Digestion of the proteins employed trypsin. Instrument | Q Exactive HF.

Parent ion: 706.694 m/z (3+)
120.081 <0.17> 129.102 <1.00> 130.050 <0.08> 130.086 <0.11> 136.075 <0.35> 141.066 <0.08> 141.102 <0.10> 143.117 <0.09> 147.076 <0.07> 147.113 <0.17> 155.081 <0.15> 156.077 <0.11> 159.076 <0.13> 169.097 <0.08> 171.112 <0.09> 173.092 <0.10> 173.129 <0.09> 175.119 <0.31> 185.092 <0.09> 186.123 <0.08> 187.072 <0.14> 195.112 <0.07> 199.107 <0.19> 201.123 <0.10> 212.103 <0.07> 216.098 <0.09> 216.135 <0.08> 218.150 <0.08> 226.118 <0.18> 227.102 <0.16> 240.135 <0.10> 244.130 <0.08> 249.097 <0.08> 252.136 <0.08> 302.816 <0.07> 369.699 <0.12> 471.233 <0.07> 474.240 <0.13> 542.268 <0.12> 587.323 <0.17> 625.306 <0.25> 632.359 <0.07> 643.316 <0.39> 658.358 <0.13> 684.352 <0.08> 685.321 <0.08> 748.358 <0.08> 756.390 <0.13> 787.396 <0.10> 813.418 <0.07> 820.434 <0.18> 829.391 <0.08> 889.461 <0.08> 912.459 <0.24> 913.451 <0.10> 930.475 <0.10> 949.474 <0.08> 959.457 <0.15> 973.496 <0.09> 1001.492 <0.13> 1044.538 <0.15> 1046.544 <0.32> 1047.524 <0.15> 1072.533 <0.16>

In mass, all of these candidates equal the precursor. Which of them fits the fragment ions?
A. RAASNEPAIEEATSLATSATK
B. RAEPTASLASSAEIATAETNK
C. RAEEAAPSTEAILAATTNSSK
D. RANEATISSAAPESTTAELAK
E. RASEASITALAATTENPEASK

RANEATISSAAPESTTAELAK, labeled D. Match counts for b and y ions: 1 for A, 2 for B, 2 for C, 13 for D and 1 for E.

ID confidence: 0.99
Assignments: y1-H2O (129.102); y1-NH3 (130.086); y1 (147.113); y2-NH3 (201.123); y2 (218.150); AAP internal (240.135); b7-H2O 2+ (369.699); b4 (471.233); b5 (542.268); b6-H2O (625.306); y6 (632.359); b6 (643.316); b7 (756.390); y8 (820.434); b9-H2O (912.459); b9-NH3 (913.451); b9 (930.475); y9 (949.474); b10 (1001.492); a11 (1044.538); y10 (1046.544); b11 (1072.533)